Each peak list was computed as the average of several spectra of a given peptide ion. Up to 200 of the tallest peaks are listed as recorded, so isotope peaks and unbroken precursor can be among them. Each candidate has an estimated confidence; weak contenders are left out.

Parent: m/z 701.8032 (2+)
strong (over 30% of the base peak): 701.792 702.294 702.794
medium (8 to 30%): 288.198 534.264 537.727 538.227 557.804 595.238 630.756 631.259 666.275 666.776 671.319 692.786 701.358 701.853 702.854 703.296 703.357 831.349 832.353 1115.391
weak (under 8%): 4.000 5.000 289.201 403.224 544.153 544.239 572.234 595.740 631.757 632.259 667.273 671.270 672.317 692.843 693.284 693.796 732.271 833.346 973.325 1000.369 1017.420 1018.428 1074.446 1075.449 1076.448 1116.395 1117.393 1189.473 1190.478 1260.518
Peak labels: y2 (288.198); y3 (403.224); y4 (534.264); y5 (671.319); y6 (831.349); y7 (1017.420); y8 (1074.446); y8++ (537.727); y9 (1189.473); y9++ (595.238); y10 (1260.518); y10++ (630.756); y11++ (666.275); b6 (572.234); b7 (732.271); b9 (1000.369); b10 (1115.391); a6 (544.239); prec-H2O++ (692.786); prec++ (701.792); int(C[Carbamidomethyl]HMD) (544.153); y2 isotope (289.201); y8++ isotope (538.227); y9++ isotope (595.740); y10++ isotope (631.259); y10++ 2nd isotope (631.757); y10++ 3rd isotope (632.259); y11++ isotope (666.776); y11++ 2nd isotope (667.273); y5 isotope (672.317); prec-H2O++ isotope (693.284); prec-H2O++ 2nd isotope (693.796); prec++ isotope (702.294); prec++ 2nd isotope (702.794); prec++ 3rd isotope (703.296); y6 isotope (832.353); y6 2nd isotope (833.346); y7 isotope (1018.428); y8 isotope (1075.449); y8 2nd isotope (1076.448); b10 isotope (1116.395); b10 2nd isotope (1117.393); y9 isotope (1190.478)
Match: AAADGWC[Carbamidomethyl]HMDIR - near certain
Modifications: carbamidomethylation on C7; Calculated monoisotopic mass: 1401.5918 Da; Cleavages seen: 10 of 11

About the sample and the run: In terms of species, the sample is from Zea mays. Peptides were fragmented with CID.